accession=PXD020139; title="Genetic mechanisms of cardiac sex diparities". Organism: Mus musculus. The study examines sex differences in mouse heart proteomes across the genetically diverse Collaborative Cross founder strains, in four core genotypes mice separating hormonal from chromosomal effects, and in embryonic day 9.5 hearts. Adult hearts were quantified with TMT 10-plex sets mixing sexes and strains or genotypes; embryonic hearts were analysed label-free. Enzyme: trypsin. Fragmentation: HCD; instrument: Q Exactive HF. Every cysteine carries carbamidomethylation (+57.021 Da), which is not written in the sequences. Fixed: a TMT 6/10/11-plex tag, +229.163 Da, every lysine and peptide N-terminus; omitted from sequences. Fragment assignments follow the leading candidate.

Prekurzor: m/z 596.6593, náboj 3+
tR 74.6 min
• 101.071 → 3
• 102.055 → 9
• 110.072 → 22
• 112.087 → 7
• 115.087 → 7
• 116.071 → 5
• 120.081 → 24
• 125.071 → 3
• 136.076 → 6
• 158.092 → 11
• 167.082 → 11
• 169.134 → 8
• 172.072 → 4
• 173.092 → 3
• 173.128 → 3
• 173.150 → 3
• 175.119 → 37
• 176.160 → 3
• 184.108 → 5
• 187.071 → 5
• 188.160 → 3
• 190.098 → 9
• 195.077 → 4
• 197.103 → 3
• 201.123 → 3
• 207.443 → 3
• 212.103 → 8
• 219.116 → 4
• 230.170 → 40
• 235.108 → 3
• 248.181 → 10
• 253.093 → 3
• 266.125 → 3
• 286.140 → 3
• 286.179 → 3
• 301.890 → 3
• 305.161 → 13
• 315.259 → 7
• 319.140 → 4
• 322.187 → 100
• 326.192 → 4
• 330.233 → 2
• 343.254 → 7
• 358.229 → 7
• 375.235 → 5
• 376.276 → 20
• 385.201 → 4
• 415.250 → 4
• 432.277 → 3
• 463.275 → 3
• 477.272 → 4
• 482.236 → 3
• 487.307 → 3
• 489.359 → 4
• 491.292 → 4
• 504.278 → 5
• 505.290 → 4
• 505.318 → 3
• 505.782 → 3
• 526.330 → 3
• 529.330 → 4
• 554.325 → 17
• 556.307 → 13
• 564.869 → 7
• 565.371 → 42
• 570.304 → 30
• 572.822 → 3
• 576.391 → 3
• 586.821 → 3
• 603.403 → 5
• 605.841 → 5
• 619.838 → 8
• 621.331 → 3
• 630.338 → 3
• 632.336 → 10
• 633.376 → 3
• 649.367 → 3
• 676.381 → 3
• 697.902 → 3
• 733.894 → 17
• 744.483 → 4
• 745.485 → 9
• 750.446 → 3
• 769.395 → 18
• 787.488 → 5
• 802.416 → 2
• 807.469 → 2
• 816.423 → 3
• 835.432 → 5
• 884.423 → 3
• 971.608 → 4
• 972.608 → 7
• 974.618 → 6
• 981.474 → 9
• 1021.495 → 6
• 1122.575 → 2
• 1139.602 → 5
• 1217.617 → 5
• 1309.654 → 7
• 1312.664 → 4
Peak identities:
175.119 y1
322.187 y2
649.367 y5
835.432 y7
1021.495 y9
1217.617 y11
358.229 b1
415.250 b2
286.179 b3++
477.272 b7++
505.782 b8++
1139.602 b9
570.304 b9++
619.838 b10++
676.381 b11++
733.894 b12++
158.092 y1-NH3
305.161 y2-NH3
632.336 y5-NH3
554.325 b3-NH3
326.192 b4-NH3++
750.446 b5-NH3
375.235 b5-H2O++
807.469 b6-NH3
1122.575 b9-NH3
330.233 a1
187.071 int(GE)
286.140 int(VGE)
101.071 Q immonium
102.055 E immonium
112.087 R-NH3 immonium
120.081 F immonium
230.170 whole tag
Assignment: QGRPVGEGEVLDFR
P(correct): 0.99
PTMs: only the fixed ones; Chemical formula: C75[13C]4H127N22[15N]O24; Calculated mass: 1786.9529 Da; Precursor mass error: +1.8 ppm; Bond coverage: 11 of 13; Stretches of unproven order: P4-V5, G6-E7